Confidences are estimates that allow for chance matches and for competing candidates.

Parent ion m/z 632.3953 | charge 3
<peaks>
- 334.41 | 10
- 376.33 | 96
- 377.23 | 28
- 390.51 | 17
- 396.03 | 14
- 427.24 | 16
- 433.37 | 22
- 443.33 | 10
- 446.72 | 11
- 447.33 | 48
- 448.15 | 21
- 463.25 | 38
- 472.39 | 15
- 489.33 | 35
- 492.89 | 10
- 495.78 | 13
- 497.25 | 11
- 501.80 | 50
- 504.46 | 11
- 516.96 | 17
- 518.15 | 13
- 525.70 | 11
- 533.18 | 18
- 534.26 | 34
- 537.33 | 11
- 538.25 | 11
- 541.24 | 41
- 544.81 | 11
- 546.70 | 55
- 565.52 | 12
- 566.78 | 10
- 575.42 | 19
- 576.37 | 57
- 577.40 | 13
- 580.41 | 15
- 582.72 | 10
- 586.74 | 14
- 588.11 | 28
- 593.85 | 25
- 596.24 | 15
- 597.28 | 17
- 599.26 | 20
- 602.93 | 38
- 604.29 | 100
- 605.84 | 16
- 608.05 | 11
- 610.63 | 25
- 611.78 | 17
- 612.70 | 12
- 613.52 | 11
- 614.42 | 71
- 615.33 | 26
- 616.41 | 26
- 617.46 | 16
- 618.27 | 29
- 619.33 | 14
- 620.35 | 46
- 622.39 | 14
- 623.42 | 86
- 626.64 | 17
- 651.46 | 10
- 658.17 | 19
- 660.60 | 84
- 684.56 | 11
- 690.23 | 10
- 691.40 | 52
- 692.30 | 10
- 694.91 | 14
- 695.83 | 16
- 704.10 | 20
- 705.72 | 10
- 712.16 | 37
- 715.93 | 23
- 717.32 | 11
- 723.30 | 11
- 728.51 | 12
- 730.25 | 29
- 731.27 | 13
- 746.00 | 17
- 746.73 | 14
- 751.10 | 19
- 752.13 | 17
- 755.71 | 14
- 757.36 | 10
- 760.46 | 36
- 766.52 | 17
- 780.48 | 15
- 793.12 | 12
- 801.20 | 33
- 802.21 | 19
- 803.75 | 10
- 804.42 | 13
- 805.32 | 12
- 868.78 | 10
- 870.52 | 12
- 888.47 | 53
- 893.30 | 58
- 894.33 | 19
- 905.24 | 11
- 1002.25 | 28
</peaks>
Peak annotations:
y1 +K(+229.16)	376.33
y2 +L	489.33
y3 +S	576.37
y4 +D	691.40
y5 +L	804.42
y7++ +PT	501.80
y11++	712.16
b5	780.48
b6++ +L	447.33
b7++ +P	495.78
b8++ +T	546.70
b9++ +L	602.93
b10++ +D	660.60
b11++ +S	704.10
b12++ +L	760.46
y1 13C	377.23
y3 13C	577.40
y4 13C	692.30
Match: (+229.16)-RSPPILPTLDSLK(+229.16)
Probability: 99%
Mods: a TMT 6/10/11-plex tag on the N-terminus and a TMT 6/10/11-plex tag on K13 | Molecular formula: C81[13C]8H153N19[15N]2O23 | Calculated mass: 1894.1657 Da | Error: -0.9 ppm | Share of listed intensity explained: 30% | Bonds covered: 9 of 12 | From protein: Poly(A) RNA polymerase, mitochondrial (MTPAP, Q9NVV4) | Residues: 391-403 | Neutral mass: 1894.164 Da

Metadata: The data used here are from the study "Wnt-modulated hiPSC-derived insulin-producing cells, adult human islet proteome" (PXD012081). The sample comes from Homo sapiens. The study tests whether modulating Wnt signalling (WNT3A, WNT4, WNT5A, WNT5B, WNT5A plus WNT5B, or the tankyrase inhibitor G007-LK) helps hiPSC-derived stage 7 insulin-producing cells mature toward adult human islets. Cells from three hiPSC lines at stages S6, S7 day 7, S7 day 14 and Wnt-modulated S7 cells, together with pooled adult human islets, were compared by TMT 11-plex global proteomics. Each LC-MS run is one basic-pH fraction of a multiplexed pool, so each run holds all conditions. Sample details: run type: fraction series; material: hiPSC-derived pancreatic endocrine cells and adult pancreatic islets (mixed in TMT pool); extract: basic pH reversed-phase peptide fraction. The digestion used trypsin. Instrument: Orbitrap Fusion (fragmentation by CID). Expect fragment mass errors of up to 0.5 m/z.